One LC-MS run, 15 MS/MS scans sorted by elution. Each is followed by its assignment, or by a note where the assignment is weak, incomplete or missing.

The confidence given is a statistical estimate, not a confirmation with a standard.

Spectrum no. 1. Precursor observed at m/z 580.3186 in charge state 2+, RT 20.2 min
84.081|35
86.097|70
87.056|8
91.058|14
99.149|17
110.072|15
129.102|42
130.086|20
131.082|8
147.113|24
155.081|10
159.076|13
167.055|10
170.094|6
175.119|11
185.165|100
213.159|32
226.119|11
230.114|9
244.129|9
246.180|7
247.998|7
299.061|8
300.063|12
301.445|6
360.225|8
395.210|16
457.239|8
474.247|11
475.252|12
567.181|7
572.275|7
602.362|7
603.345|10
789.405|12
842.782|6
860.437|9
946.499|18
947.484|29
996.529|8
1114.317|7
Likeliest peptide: VLSAADKN[Deamidated]NVK
Probability correct: 0.95
Close rivals: none close
Elemental formula: C49H86N14O18
Monoisotopic mass: 1158.6245 Da
Error: -1.6 ppm
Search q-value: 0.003
Interpreted peaks: 84.081 (imm K-17), 86.097 (imm L/I), 87.056 (imm N), 129.102 (y1-18), 130.086 (y1-17), 131.082 (internal SA-28), 147.113 (y1), 159.076 (internal SA), 185.165 (a2), 213.159 (b2), 230.114 (internal SAA), 244.129 (internal DK), 246.180 (y2), 360.225 (y3), 395.210 (y7^2+), 457.239 (y4-18), 474.247 (y9^2+), 475.252 (y4), 603.345 (y5), 789.405 (y7), 860.437 (y8), 947.484 (y9)

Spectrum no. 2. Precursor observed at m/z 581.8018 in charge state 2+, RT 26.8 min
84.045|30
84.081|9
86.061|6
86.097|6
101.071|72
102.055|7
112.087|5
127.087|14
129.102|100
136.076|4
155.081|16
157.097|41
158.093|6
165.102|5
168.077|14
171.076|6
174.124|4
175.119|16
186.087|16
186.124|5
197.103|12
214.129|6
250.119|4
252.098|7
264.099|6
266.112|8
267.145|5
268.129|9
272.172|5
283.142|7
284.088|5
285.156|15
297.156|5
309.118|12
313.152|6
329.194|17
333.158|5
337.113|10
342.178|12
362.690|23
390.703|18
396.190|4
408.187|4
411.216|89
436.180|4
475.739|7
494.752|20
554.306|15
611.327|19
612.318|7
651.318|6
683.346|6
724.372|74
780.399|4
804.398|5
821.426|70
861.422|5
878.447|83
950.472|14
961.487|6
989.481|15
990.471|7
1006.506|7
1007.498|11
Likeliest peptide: GVQGPP[Oxidation]GPQGPR
Probability correct: 0.90
Close rivals: none close
Elemental formula: C49H79N17O16
Monoisotopic mass: 1161.5891 Da
Error: -0.0 ppm
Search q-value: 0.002
Interpreted peaks: 84.045 (imm Q-17), 101.071 (imm Q), 112.087 (imm R-17), 127.087 (internal GP-28), 129.102 (a2), 155.081 (internal GP), 157.097 (b2), 158.093 (y1-17), 171.076 (internal P[Oxidation]G), 175.119 (y1), 186.087 (internal QG), 267.145 (b3-18), 268.129 (b3-17), 272.172 (y2), 283.142 (internal QGP), 285.156 (b3), 329.194 (y3), 342.178 (b4), 362.690 (y7^2+), 396.190 (internal QGPP[Oxidation]), 411.216 (y8^2+), 554.306 (y5), 611.327 (y6), 724.372 (y7), 804.398 (y8-17), 821.426 (y8), 861.422 (y9-17), 878.447 (y9), 989.481 (y10-17), 1006.506 (y10)

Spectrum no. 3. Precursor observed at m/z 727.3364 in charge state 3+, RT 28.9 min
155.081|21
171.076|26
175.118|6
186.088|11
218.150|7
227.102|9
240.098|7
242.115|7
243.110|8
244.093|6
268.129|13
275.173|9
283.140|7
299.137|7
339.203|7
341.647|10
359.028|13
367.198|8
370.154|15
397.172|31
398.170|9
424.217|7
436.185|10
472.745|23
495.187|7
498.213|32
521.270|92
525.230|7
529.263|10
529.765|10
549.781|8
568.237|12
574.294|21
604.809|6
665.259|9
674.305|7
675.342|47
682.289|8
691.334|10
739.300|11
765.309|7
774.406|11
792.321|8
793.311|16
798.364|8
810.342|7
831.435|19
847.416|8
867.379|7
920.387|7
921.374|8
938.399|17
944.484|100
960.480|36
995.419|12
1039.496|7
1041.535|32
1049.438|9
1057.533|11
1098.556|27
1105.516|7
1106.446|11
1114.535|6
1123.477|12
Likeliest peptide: GAP[Oxidation]GPEGNNGAQGP[Oxidation]P[Oxidation]GVTGNQGAK
Probability correct: 0.70
Close rivals: none close
Interpreted peaks: 218.150 (y2), 242.115 (b3), 243.110 (internal NGA), 268.129 (internal P[Oxidation]GP), 275.173 (y3), 299.137 (b4), 397.172 (internal P[Oxidation]GPE), 398.170 (internal PEGN), 472.745 (y10^2+), 525.230 (b6), 529.263 (y11^2+), 529.765 (y11^2+ iso1), 568.237 (internal P[Oxidation]GPEGN), 574.294 (y6), 675.342 (y7), 774.406 (y8), 792.321 (b9-18), 793.311 (b9-17), 810.342 (b9), 831.435 (y9), 920.387 (b11-18), 921.374 (b11-17), 938.399 (b11), 944.484 (y10), 1049.438 (b12-17), 1057.533 (y11), 1106.446 (b13-17), 1114.535 (y12), 1123.477 (b13)

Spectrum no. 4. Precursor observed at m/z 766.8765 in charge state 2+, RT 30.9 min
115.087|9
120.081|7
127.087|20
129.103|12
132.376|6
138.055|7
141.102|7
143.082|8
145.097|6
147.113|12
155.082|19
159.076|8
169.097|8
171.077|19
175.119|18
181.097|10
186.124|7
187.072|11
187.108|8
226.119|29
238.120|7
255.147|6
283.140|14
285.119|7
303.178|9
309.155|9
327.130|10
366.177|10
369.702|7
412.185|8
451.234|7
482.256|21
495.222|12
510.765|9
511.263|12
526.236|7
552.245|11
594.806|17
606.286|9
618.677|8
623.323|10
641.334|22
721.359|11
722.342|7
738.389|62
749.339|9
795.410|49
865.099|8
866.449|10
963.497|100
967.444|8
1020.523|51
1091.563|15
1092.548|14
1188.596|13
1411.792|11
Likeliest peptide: GETGPAGPAGPP[Oxidation]GPAGAR
Probability correct: 0.70
Close rivals: none close
Interpreted peaks: 127.087 (internal GP-28), 141.102 (internal PA-28), 143.082 (internal P[Oxidation]G-28), 155.082 (internal GP), 159.076 (a2), 169.097 (internal PA), 171.077 (internal P[Oxidation]G), 175.119 (y1), 187.072 (b2), 226.119 (internal GPA), 283.140 (internal GPAG), 303.178 (y3), 327.130 (b4-18), 451.234 (internal PAGPAG), 482.256 (y11^2+), 495.222 (b6-18), 510.765 (y12^2+), 511.263 (y6-17), 552.245 (b7-18), 594.806 (y14^2+), 623.323 (y15^2+), 641.334 (y7), 721.359 (y8-17), 738.389 (y8), 795.410 (y9), 866.449 (y10), 963.497 (y11), 1020.523 (y12), 1091.563 (y13), 1188.596 (y14)

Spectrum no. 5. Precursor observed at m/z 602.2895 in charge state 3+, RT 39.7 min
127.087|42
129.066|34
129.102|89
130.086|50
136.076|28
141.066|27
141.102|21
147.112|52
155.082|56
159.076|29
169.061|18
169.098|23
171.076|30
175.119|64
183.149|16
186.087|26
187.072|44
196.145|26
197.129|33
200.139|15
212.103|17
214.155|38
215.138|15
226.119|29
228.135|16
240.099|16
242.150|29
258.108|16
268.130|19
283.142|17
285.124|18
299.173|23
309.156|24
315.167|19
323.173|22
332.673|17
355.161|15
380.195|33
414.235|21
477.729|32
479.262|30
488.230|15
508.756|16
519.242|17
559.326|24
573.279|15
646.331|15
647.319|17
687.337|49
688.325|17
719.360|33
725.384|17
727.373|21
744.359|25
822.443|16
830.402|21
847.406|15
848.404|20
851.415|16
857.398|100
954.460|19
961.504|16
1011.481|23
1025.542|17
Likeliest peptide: GEPGAVGQPGPPGPSGEEGK selected as M+1
Probability correct: 0.90
Close rivals: none close
Elemental formula: C76H118N22O29
Monoisotopic mass: 1802.8435 Da
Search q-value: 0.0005
Interpreted peaks: 129.102 (y1-18), 130.086 (y1-17), 147.112 (y1), 159.076 (a2), 169.061 (b2-18), 187.072 (b2), 226.119 (internal PGA), 228.135 (internal GAV), 283.142 (internal GQP), 309.156 (internal GPPG), 315.167 (y3-18), 355.161 (internal EPGA), 380.195 (internal QPGP), 477.729 (y10^2+), 519.242 (y5), 647.319 (y14^2+), 688.325 (y15-17^2+), 857.398 (y9), 954.460 (y10), 1011.481 (y11)

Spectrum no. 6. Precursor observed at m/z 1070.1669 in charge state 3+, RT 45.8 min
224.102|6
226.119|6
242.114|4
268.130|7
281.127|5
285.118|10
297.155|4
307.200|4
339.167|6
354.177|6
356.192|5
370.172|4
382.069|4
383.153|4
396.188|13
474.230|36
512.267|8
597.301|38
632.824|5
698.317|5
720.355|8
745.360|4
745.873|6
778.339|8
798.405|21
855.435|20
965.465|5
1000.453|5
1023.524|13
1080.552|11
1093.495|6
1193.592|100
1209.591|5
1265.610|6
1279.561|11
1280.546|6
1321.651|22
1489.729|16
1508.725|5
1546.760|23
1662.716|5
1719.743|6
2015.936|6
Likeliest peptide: GPSGPP[Oxidation]GP[Oxidation]DGNKGEP[Oxidation]GNVGPAGAP[Oxidation]GPAGPGGIP[Oxidation]GER
Probability correct: 0.25
Close rivals: GPSGP[Oxidation]P[Oxidation]GPDGNKGEP[Oxidation]GNVGPAGAP[Oxidation]GPAGPGGIP[Oxidation]GER (0.05)
Interpreted peaks for the first candidate: 224.102 (b3-18), 226.119 (internal GPA), 242.114 (b3), 268.130 (internal GPP[Oxidation]), 281.127 (b4-18), 285.118 (internal P[Oxidation]GN), 297.155 (internal PAGA), 339.167 (internal PSGP), 396.188 (b5), 474.230 (y4), 512.267 (y11^2+), 597.301 (y13^2+), 632.824 (y14^2+), 745.360 (y17^2+), 798.405 (y8), 855.435 (y9), 965.465 (y22^2+), 1023.524 (y11), 1080.552 (y12), 1093.495 (b12), 1193.592 (y13), 1265.610 (y28^2+), 1279.561 (b14), 1321.651 (y15), 1489.729 (y17), 1546.760 (y18), 1662.716 (b18), 1719.743 (b19), 2015.936 (b23)

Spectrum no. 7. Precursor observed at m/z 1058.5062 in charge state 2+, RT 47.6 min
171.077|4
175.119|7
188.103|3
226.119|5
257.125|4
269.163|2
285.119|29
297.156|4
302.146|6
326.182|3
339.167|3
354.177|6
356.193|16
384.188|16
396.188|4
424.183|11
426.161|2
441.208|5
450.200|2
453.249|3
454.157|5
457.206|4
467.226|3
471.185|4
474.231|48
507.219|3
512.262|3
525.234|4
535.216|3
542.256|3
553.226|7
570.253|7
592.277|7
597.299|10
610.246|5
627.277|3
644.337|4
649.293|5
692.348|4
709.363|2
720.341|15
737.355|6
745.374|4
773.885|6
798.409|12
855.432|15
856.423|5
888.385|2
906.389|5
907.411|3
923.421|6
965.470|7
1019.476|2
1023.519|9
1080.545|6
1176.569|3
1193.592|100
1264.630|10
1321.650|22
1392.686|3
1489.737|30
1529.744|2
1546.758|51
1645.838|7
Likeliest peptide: GEP[Oxidation]GNVGPAGAP[Oxidation]GPAGPGGIP[Oxidation]GER
Probability correct: 0.70
Close rivals: none close
Interpreted peaks: 171.077 (internal P[Oxidation]G), 175.119 (y1), 226.119 (internal GPA), 285.119 (internal P[Oxidation]GN), 297.156 (internal PAGA), 339.167 (internal AP[Oxidation]GP), 384.188 (internal P[Oxidation]GNV), 396.188 (internal P[Oxidation]GPAG), 441.208 (internal P[Oxidation]GNVG), 454.157 (b5-17), 457.206 (y4-17), 467.226 (internal PAGAP[Oxidation]G), 471.185 (b5), 474.231 (y4), 542.256 (a6), 553.226 (b6-17), 570.253 (b6), 597.299 (y13^2+), 610.246 (b7-17), 627.277 (b7), 644.337 (y6), 745.374 (y17^2+), 773.885 (y18^2+), 798.409 (y8), 855.432 (y9), 906.389 (b11-17), 923.421 (b11), 965.470 (y22^2+), 1023.519 (y11), 1080.545 (y12), 1176.569 (y13-17), 1193.592 (y13), 1264.630 (y14), 1321.650 (y15), 1392.686 (y16), 1489.737 (y17), 1529.744 (y18-17), 1546.758 (y18), 1645.838 (y19)

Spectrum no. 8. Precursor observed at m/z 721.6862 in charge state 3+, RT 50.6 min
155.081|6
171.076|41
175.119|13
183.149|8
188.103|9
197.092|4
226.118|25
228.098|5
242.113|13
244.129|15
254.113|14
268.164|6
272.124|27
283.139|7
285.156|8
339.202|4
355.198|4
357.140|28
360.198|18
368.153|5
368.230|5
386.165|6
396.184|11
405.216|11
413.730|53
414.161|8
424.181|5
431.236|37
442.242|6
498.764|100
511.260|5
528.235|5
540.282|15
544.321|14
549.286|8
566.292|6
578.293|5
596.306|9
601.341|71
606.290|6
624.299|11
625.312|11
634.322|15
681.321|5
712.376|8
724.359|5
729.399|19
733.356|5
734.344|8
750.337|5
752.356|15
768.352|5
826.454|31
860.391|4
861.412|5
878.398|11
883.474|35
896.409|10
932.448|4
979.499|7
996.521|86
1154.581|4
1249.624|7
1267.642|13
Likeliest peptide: GSP[Oxidation]GADGPIGAP[Oxidation]GTP[Oxidation]GPQGIAGQR
Probability correct: 0.65
Close rivals: none close
Interpreted peaks: 155.081 (internal GP), 171.076 (internal P[Oxidation]G), 175.119 (y1), 226.118 (internal PQ), 242.113 (internal P[Oxidation]GA), 254.113 (internal P[Oxidation]GT-18), 268.164 (internal GPI), 272.124 (internal P[Oxidation]GT), 283.139 (internal GPQ), 339.202 (internal PIGA), 355.198 (internal IGAP[Oxidation]), 357.140 (internal P[Oxidation]GAD), 360.198 (y3), 368.153 (b5-18), 386.165 (b5), 405.216 (y8-17^2+), 413.730 (y8^2+), 414.161 (internal P[Oxidation]GADG), 431.236 (y4), 442.242 (y9^2+), 498.764 (y10^2+), 540.282 (y11-18^2+), 544.321 (y5), 549.286 (y11^2+), 566.292 (internal P[Oxidation]GPQGI), 601.341 (y6), 625.312 (y13-18^2+), 634.322 (y13^2+), 712.376 (y7-17), 729.399 (y7), 750.337 (b9-18), 768.352 (b9), 826.454 (y8), 878.398 (b11-18), 883.474 (y9), 896.409 (b11), 979.499 (y10-17), 996.521 (y10), 1154.581 (y12), 1249.624 (y13-18), 1267.642 (y13)

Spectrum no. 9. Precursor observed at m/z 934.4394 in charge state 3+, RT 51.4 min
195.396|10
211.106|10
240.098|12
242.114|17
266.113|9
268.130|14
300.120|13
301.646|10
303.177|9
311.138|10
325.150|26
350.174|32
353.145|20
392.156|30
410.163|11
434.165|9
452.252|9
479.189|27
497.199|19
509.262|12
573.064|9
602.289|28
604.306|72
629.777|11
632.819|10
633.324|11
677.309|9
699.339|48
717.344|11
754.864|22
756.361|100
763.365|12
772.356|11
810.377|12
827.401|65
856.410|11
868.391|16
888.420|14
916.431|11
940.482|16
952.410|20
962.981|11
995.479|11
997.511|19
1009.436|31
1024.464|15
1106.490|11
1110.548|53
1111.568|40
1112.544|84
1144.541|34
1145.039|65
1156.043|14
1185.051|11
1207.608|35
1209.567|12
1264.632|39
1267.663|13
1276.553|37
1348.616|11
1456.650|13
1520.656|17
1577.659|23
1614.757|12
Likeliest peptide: QGPSGSP[Oxidation]GERGPP[Oxidation]GPM[Oxidation]GPP[Oxidation]GLAGPP[Oxidation]GEAGR
Probability correct: 0.35
Close rivals: none close
Interpreted peaks: 211.106 (internal PP[Oxidation]), 242.114 (internal GPS), 266.113 (b3-17), 268.130 (internal GPP[Oxidation]), 300.120 (internal P[Oxidation]GE), 301.646 (y6^2+), 303.177 (y3), 325.150 (internal GPP[Oxidation]G), 350.174 (y7^2+), 353.145 (b4-17), 410.163 (b5-17), 452.252 (internal PP[Oxidation]GLA), 497.199 (b6-17), 602.289 (y6), 604.306 (y13^2+), 632.819 (y14^2+), 633.324 (y14^2+ iso1), 699.339 (y7), 754.864 (y16^2+), 756.361 (y8), 810.377 (y9-17), 827.401 (y9), 888.420 (y19^2+), 940.482 (y10), 952.410 (b10-17), 997.511 (y11), 1009.436 (b11-17), 1106.490 (b12-17), 1110.548 (y12), 1112.544 (y24-64^2+), 1144.541 (y24^2+), 1145.039 (y24^2+ iso1), 1207.608 (y13), 1264.632 (y14), 1276.553 (b14-17), 1520.656 (b16-17), 1577.659 (b17-17)

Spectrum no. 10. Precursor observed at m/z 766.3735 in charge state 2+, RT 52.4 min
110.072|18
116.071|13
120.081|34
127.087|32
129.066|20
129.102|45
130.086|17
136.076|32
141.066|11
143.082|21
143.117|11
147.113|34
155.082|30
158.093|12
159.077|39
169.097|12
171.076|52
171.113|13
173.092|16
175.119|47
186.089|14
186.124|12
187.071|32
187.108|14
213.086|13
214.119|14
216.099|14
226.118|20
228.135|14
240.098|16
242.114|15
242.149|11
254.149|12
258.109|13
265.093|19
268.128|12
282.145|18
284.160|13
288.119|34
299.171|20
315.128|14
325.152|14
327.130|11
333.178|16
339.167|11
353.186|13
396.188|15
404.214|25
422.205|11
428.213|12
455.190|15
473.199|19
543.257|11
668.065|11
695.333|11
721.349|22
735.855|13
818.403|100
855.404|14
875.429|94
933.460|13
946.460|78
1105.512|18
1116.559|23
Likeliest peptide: TGEQGIAGPP[Oxidation]GFAGEK
Probability correct: 0.70
Close rivals: none close
Interpreted peaks: 120.081 (imm F), 129.102 (y1-18), 130.086 (y1-17), 141.066 (b2-18), 147.113 (y1), 159.077 (b2), 226.118 (internal AGP), 240.098 (internal AGE-18), 242.149 (internal GIA), 258.109 (internal AGE), 268.128 (internal GPP[Oxidation]), 288.119 (b3), 299.171 (internal QGI), 315.128 (internal GEQ), 325.152 (internal GPP[Oxidation]G), 333.178 (y3), 339.167 (internal AGPP[Oxidation]), 404.214 (y4), 428.213 (internal EQGI), 455.190 (b5-18), 473.199 (b5), 543.257 (internal PP[Oxidation]GFAG), 721.349 (y7), 818.403 (y8), 875.429 (y9), 946.460 (y10), 1116.559 (y12)

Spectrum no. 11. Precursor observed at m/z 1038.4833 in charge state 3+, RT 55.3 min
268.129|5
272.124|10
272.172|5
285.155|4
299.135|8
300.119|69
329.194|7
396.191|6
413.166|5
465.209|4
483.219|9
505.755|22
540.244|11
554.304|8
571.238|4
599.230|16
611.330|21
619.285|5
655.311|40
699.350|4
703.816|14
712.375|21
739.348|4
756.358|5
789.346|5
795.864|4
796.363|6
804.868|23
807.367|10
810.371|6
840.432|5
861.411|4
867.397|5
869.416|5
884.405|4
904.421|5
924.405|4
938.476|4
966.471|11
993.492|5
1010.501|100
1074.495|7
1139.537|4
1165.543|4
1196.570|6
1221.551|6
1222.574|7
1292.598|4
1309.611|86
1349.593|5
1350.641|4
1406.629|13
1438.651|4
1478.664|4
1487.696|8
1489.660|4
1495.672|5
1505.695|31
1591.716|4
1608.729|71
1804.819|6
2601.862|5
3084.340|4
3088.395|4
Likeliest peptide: GPP[Oxidation]GASGPP[Oxidation]GPP[Oxidation]GFQGVP[Oxidation]GEP[Oxidation]GEP[Oxidation]GQTGPQGPR
Probability correct: 0.35
Close rivals: none close
Interpreted peaks: 268.129 (b3), 272.172 (y2), 285.155 (internal QGV), 299.135 (internal P[Oxidation]GQ), 300.119 (internal P[Oxidation]GE), 329.194 (y3), 396.191 (b5), 413.166 (internal P[Oxidation]GEP[Oxidation]), 465.209 (b6-18), 483.219 (b6), 505.755 (y10^2+), 540.244 (b7), 554.304 (y5), 599.230 (internal P[Oxidation]GEP[Oxidation]GE), 611.330 (y6), 619.285 (b8-18), 655.311 (y13^2+), 712.375 (y7), 739.348 (y15-18^2+), 789.346 (b10-18), 795.864 (y16-18^2+), 796.363 (y16-17^2+), 804.868 (y16^2+), 807.367 (b10), 840.432 (y8), 904.421 (b11), 993.492 (y10-17), 1010.501 (y10), 1074.495 (b13), 1139.537 (y11), 1196.570 (y12), 1221.551 (b14), 1292.598 (y13-17), 1309.611 (y13), 1349.593 (b15), 1350.641 (y28-18^2+), 1406.629 (b16), 1438.651 (y14), 1478.664 (y15-17), 1487.696 (b17-18), 1495.672 (y15), 1505.695 (b17), 1591.716 (y16-17), 1608.729 (y16), 1804.819 (b20)

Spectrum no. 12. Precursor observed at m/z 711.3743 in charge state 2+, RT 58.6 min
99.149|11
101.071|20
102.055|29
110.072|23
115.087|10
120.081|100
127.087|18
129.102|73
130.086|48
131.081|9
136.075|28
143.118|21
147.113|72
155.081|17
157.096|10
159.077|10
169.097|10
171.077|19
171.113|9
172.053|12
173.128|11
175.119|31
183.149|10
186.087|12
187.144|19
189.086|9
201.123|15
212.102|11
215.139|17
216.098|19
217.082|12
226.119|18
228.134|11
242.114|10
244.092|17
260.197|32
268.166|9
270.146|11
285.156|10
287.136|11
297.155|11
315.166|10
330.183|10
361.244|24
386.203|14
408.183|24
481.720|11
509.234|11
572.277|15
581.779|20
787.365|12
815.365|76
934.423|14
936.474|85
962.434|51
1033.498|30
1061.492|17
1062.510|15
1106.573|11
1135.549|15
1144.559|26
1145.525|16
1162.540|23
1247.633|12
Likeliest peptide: RTNAENEFVTIK
Probability correct: 0.80
Close rivals: none close
Interpreted peaks: 102.055 (imm E), 120.081 (imm F), 129.102 (y1-18), 130.086 (y1-17), 147.113 (y1), 173.128 (internal VT-28), 186.087 (internal NA), 187.144 (internal TI-28), 201.123 (internal VT), 215.139 (internal TI), 216.098 (internal TN), 244.092 (internal EN), 260.197 (y2), 287.136 (internal TNA), 361.244 (y3), 408.183 (b7^2+), 481.720 (b8^2+), 572.277 (b5), 581.779 (b10^2+), 787.365 (a7), 815.365 (b7), 962.434 (b8), 1061.492 (b9), 1145.525 (b10-17), 1162.540 (b10), 1247.633 (y11-18)

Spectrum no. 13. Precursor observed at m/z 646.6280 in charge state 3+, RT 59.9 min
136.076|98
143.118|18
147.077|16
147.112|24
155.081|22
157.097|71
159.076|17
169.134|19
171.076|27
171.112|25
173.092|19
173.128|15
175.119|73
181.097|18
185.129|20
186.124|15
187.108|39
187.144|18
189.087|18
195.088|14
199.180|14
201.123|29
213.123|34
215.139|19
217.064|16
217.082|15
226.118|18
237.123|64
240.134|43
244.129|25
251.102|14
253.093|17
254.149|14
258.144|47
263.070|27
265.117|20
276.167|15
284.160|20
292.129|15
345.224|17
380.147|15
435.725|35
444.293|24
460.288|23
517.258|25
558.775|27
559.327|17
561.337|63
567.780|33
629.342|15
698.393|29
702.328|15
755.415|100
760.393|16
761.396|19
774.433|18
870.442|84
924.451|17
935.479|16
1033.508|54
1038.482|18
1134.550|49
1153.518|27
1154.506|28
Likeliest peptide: M[Oxidation]DIGTLHDDYSNDVVAR selected as M+1
Probability correct: 0.99
Close rivals: none close
Elemental formula: C80H125N23O31S
Monoisotopic mass: 1935.8633 Da
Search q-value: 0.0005
Interpreted peaks: 136.076 (imm Y), 175.119 (y1), 263.070 (b2), 345.224 (y3), 444.293 (y4), 559.327 (y5), 702.328 (y12^2+), 760.393 (y7), 761.396 (y7 iso1), 1038.482 (y9), 1153.518 (y10)

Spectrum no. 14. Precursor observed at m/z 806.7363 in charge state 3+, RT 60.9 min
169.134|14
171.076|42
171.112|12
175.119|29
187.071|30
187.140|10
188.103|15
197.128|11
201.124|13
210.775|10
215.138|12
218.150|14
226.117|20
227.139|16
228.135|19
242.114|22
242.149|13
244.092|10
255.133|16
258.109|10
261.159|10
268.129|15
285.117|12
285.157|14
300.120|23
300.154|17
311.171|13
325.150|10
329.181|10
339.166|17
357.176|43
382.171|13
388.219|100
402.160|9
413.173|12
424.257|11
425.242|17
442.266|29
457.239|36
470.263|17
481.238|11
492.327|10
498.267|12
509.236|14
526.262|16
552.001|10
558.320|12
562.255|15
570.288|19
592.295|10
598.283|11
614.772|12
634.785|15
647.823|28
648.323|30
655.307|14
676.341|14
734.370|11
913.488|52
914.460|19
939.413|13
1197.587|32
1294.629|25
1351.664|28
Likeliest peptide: GEIGLP[Oxidation]GSSGPVGPP[Oxidation]GNP[Oxidation]GANGLP[Oxidation]GAK
Probability correct: 0.35
Close rivals: none close
Interpreted peaks: 187.071 (b2), 201.124 (y2-17), 218.150 (y2), 242.114 (internal SGP), 258.109 (internal P[Oxidation]GS), 268.129 (internal GPP[Oxidation]), 285.117 (internal P[Oxidation]GN), 285.157 (internal NGL), 300.154 (b3), 311.171 (internal GPVG), 325.150 (internal GPP[Oxidation]G), 329.181 (a4), 339.166 (b4-18), 357.176 (b4), 382.171 (internal PP[Oxidation]GN), 388.219 (y4), 402.160 (internal P[Oxidation]GSSG), 442.266 (a5), 457.239 (y10^2+), 470.263 (b5), 526.262 (internal P[Oxidation]GANGL), 558.320 (y6), 647.823 (y14^2+), 648.323 (y14^2+ iso1), 676.341 (y15^2+), 913.488 (y10), 1197.587 (y13), 1294.629 (y14), 1351.664 (y15)

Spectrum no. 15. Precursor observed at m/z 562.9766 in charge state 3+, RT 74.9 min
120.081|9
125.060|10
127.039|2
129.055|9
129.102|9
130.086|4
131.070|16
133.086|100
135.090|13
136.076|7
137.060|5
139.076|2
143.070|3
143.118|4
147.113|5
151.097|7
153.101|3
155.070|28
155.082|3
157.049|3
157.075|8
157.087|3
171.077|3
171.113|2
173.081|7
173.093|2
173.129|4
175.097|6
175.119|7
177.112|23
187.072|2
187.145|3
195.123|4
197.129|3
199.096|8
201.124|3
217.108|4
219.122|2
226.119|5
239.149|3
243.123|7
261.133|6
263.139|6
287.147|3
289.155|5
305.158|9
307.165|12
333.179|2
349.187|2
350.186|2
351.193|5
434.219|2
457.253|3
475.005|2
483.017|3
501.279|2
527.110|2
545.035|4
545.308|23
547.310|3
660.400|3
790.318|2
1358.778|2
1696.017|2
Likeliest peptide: KM[Oxidation]PQVPTDLLLETGK selected as M+1
Probability correct: 0.25
Close rivals: KMP[Oxidation]QVPTDLLLETGK selected as M+1 (0.15); KMPQVP[Oxidation]TDLLLETGK selected as M+1 (0.15)
Interpreted peaks for the first candidate: 129.102 (y1-18), 130.086 (y1-17), 147.113 (y1), 349.187 (b6^2+), 434.219 (y4), 547.310 (y5), 660.400 (y6)

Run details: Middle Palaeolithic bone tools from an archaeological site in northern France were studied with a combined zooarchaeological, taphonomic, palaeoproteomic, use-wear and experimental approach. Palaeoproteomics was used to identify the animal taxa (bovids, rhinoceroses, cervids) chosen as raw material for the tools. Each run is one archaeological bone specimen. Digestion of the proteins employed trypsin. These are HCD spectra.